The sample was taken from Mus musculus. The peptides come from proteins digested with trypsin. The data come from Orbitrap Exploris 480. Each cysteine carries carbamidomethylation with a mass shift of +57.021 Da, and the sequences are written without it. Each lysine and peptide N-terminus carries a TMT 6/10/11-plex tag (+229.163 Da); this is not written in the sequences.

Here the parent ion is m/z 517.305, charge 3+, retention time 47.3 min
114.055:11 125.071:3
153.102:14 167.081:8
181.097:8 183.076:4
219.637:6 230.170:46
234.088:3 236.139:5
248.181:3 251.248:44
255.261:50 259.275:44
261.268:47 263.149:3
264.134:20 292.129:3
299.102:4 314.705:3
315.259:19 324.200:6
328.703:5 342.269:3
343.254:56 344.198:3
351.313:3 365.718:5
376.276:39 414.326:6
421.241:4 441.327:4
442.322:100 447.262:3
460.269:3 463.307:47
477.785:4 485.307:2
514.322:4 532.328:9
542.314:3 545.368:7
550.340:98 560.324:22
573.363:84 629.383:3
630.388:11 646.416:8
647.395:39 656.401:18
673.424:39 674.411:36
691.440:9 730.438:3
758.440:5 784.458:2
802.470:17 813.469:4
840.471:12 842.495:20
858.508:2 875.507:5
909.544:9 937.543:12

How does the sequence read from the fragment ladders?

The precursor at m/z 517.305, charge 3+, has a neutral mass of 1548.893 Da.

Series: y; read from: C-terminus; start: water plus a proton (19.018):
y1 376.276: +357.258 = K(+229.16)
y2 463.307: +87.031 = S
y3 550.340: +87.033 = S
y4 647.395: +97.055 = P
Beyond the last y ion, up to the whole peptide (MH+): 902.51 = an unread stretch

b series, N-terminal residue first, counted from a proton (1.007):
b1 343.254: +342.247 = L/I with the terminal +229.16
b2 442.322: +99.068 = V
b3 573.363: +131.041 = M
b4 674.411: +101.048 = T
b5 802.470: +128.059 = Q

Across the two ladders, b 802.470 to the complement of y 647.395: 101.04 = T

The assignment is IVMTQTPSSK, and calculation gives its mass as 1548.895 Da. Telling L from I takes more than these masses.

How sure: very high
Peak assignments:
230.170,tag ion
315.259,a1
324.200,y4++
343.254,b1
365.718,y5-H2O++
376.276,y1
414.326,a2
442.322,b2
463.307,y2
532.328,y3-H2O
545.368,a3
550.340,y3
573.363,b3
629.383,y4-H2O
646.416,a4
647.395,y4
656.401,b4-H2O
674.411,b4
784.458,b5-H2O
802.470,b5